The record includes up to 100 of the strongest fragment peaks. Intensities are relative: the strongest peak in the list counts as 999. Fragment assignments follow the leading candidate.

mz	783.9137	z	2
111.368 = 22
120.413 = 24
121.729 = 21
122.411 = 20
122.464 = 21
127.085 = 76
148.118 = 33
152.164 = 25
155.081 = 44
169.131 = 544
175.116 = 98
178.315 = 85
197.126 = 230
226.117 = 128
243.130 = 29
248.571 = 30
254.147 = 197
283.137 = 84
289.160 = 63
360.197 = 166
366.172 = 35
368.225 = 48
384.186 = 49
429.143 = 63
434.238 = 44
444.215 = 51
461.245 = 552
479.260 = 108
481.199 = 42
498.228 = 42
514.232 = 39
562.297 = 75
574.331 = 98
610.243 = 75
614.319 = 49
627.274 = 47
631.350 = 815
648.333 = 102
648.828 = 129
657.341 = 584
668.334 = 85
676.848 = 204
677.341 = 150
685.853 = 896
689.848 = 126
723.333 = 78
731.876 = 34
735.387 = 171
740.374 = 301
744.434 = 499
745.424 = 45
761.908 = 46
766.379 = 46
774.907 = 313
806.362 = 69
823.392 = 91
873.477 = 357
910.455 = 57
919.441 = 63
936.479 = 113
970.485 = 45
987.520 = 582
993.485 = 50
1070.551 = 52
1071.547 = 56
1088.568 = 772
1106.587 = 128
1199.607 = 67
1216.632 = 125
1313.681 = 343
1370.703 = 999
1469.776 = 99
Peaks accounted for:
m/z 175.116: y1+ +R
m/z 289.160: y2+ +N
m/z 360.197: y3+ +A
m/z 461.245: y4+ +T
m/z 574.331: y5+ +I
m/z 631.350: y6+ +G
m/z 744.434: y7+ +I
m/z 873.477: y8+ +E
m/z 987.520: y9+ +N
m/z 1088.568: y10+ +T
m/z 1216.632: y11+ +Q
m/z 1313.681: y12+ +P
m/z 657.341: y12++
m/z 1370.703: y13+ +G
m/z 685.853: y13++
m/z 1469.776: y14+ +V
m/z 735.387: y14++
m/z 197.126: b2+ +PV
m/z 254.147: b3+ +G
m/z 479.260: b5+ +PQ
m/z 823.392: b8+ +TNE
m/z 936.479: b9+ +I
m/z 993.485: b10+ +G
m/z 1106.587: b11+ +I
m/z 444.215: y4-NH3+
m/z 614.319: y6-NH3+
m/z 970.485: y9-NH3+
m/z 1070.551: y10-H2O+
m/z 1071.547: y10-NH3+
m/z 1199.607: y11-NH3+
m/z 648.333: y12-H2O++
m/z 648.828: y12-NH3++
m/z 676.848: y13-H2O++
m/z 677.341: y13-NH3++
m/z 562.297: b6-H2O+
m/z 806.362: b8-NH3+
m/z 919.441: b9-NH3+
m/z 169.131: a2+
m/z 774.907: precursor-H2O++
m/z 127.085: internal-GP-CO
m/z 155.081: internal-GP
m/z 226.117: internal-PQ
m/z 283.137: internal-GPQ
m/z 384.186: internal-GPQT
Candidate peptides: {"PVGPQTNEIGITANR": "confident, 99%"}
Modifications: none | Calculated monoisotopic mass: 1565.8162 Da | Precursor error: -2.1 ppm | Bond coverage: 14 of 14

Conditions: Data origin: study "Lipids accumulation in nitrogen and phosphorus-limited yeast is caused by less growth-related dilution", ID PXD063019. Organisms in this study: Yarrowia lipolytica and Rhodotorula toruloides. The sample was digested using trypsin. Fragmentation by HCD.